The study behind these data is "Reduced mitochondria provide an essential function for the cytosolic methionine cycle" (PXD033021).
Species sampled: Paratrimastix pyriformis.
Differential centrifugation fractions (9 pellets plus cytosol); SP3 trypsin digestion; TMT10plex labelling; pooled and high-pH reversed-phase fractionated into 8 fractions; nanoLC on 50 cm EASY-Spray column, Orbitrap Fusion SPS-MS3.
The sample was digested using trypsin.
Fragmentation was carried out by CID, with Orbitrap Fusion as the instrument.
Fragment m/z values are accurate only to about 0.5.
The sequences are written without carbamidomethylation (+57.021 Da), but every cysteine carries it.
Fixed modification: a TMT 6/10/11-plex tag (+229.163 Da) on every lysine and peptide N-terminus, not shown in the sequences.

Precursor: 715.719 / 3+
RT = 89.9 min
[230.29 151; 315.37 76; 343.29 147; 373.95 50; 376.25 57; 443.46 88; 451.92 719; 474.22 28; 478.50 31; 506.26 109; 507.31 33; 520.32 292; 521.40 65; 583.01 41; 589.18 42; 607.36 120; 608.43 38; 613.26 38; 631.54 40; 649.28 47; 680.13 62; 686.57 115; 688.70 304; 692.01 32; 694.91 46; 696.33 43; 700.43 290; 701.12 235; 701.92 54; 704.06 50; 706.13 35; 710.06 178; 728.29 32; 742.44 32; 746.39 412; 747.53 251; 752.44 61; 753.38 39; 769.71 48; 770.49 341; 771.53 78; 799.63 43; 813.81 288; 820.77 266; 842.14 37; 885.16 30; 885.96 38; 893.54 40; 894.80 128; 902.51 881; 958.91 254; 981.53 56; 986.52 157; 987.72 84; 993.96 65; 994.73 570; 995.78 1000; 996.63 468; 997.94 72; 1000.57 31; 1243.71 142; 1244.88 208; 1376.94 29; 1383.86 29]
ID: LYTYPNFDRPEGSK [very strong]
Formula: C93[13C]8H151N21[15N]2O28; Calculated mass: 2144.1308 Da; Bond coverage: 11 of 13; Protein match: Eukaryotic translation initiation factor 2A (PAPYR_1097, A0ABQ8UXZ4); Species: Paratrimastix pyriformis; Neutral mass: 2144.135 Da
Annotation: b1 343.29 | y1 376.25 | y6 2+ 451.92 | b2 506.26 | b2 isotope 507.31 | y3 520.32 | y3 isotope 521.40 | y8 2+ 583.01 | b3 607.36 | b3 isotope 608.43 | b8-H2O 2+ 613.26 | y4 649.28 | y10 2+ 688.70 | b9 2+ 700.43 | precursor-H2O 3+ 710.06 | a4 742.44 | y5 746.39 | y5 isotope 747.53 | b4-H2O 752.44 | b11 2+ 813.81 | y12 2+ 820.77 | b12 2+ 842.14 | y6 902.51 | b6 981.53 | y7-NH3 1000.57 | b8 1243.71